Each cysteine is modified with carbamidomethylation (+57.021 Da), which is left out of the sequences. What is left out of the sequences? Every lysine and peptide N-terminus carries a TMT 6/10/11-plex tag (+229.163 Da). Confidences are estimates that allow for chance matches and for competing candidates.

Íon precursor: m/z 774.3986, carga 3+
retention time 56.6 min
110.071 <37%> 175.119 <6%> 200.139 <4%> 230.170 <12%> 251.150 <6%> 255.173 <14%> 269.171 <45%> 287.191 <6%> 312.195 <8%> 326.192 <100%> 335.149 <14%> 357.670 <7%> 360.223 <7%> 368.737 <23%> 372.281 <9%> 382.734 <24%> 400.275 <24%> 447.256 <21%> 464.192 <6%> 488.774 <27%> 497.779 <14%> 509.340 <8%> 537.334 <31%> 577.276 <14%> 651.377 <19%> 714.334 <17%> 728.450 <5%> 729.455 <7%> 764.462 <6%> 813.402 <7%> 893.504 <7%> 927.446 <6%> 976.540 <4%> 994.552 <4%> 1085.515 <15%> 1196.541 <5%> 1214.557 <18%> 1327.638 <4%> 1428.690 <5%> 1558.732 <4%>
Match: GLHNIETIEGTNVHLECR [99%]
Calculated mass: 2320.1797 Da | Error: -2.5 ppm | Share of listed intensity explained: 88% | Backbone bonds with an ion: 16 of 17 | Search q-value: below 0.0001 | Species: Drosophila melanogaster | Precursor neutral mass: 2320.174 Da
Fragment matches: 175.119 -> y1+, 335.149 -> y2+, 464.192 -> y3+, 577.276 -> y4+, 714.334 -> y5+, 357.670 -> y5++, 813.402 -> y6+, 927.446 -> y7+, 1085.515 -> y9+, 1214.557 -> y10+, 1327.638 -> y11+, 1428.690 -> y12+, 287.191 -> b1+, 400.275 -> b2+, 537.334 -> b3+, 269.171 -> b3++, 651.377 -> b4+, 326.192 -> b4++, 764.462 -> b5+, 382.734 -> b5++, 893.504 -> b6+, 447.256 -> b6++, 994.552 -> b7+, 497.779 -> b7++, 1196.541 -> y10-H2O+, 976.540 -> b7-H2O+, 488.774 -> b7-H2O++, 372.281 -> a2+, 509.340 -> a3+, 251.150 -> internal LH, 110.071 -> immonium H, 230.170 -> tag ion

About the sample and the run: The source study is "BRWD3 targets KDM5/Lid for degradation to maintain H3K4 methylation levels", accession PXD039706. organism=Drosophila melanogaster. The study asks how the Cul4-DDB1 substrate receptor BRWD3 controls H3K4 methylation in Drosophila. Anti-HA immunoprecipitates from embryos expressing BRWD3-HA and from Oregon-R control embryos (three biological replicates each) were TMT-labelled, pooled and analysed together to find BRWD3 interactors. Sample details: material: embryos; time: 18-24 h after egg laying; extract: anti-HA immunoprecipitation; mixed conditions: BRWD3-HA IP and Oregon-R control IP, 3 replicates each. Proteins were proteolysed with trypsin. Peptides were fragmented with HCD and the spectra were recorded on Orbitrap Fusion.